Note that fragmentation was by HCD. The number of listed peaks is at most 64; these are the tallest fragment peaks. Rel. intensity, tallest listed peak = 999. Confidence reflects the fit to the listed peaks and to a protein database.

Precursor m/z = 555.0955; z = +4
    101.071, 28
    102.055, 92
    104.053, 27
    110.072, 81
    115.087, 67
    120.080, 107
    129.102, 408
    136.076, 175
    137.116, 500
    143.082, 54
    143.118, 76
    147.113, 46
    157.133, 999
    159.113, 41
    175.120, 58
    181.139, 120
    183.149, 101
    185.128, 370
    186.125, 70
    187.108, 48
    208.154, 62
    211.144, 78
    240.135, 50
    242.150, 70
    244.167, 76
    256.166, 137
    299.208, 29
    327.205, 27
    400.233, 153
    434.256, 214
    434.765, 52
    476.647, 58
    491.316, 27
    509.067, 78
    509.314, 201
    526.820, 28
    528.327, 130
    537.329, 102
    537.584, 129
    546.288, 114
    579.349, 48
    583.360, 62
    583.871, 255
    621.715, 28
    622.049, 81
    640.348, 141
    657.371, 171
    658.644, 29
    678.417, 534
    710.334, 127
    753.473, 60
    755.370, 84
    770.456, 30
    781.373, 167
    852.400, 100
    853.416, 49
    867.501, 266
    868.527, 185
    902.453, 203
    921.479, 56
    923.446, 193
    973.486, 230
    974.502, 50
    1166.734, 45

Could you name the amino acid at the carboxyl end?
That is alanine (A).

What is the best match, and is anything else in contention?
AIGLKLRGKDIGKPIEKGPRA, 99%

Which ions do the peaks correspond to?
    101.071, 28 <?>
    102.055, 92 <imm E>
    104.053, 27 <?>
    110.072, 81 <?>
    115.087, 67 <?>
    120.080, 107 <?>
    129.102, 408 <?>
    136.076, 175 <?>
    137.116, 500 <?>
    143.082, 54 <?>
    143.118, 76 <?>
    147.113, 46 <?>
    157.133, 999 <a2+>
    159.113, 41 <?>
    175.120, 58 <?>
    181.139, 120 <?>
    183.149, 101 <?>
    185.128, 370 <b2+>
    186.125, 70 <?>
    187.108, 48 <?>
    208.154, 62 <?>
    211.144, 78 <?>
    240.135, 50 <?>
    242.150, 70 <b3+>
    244.167, 76 <?>
    256.166, 137 <?>
    299.208, 29 <int GLK>
    327.205, 27 <?>
    400.233, 153 <y4+>
    434.256, 214 <y8++>
    434.765, 52 <?>
    476.647, 58 <?>
    491.316, 27 <?>
    509.067, 78 <y19++++>
    509.314, 201 <?>
    526.820, 28 <y10++>
    528.327, 130 <y5+>
    537.329, 102 <?>
    537.584, 129 <?>
    546.288, 114 <?>
    579.349, 48 <?>
    583.360, 62 <y11++>
    583.871, 255 <?>
    621.715, 28 <y17+++>
    622.049, 81 <?>
    640.348, 141 <y6-NH3+>
    657.371, 171 <y6+>
    658.644, 29 <?>
    678.417, 534 <y19+++>
    710.334, 127 <?>
    753.473, 60 <?>
    755.370, 84 <?>
    770.456, 30 <y7+>
    781.373, 167 <?>
    852.400, 100 <?>
    853.416, 49 <?>
    867.501, 266 <y8+>
    868.527, 185 <?>
    902.453, 203 <?>
    921.479, 56 <?>
    923.446, 193 <?>
    973.486, 230 <?>
    974.502, 50 <?>
    1166.734, 45 <?>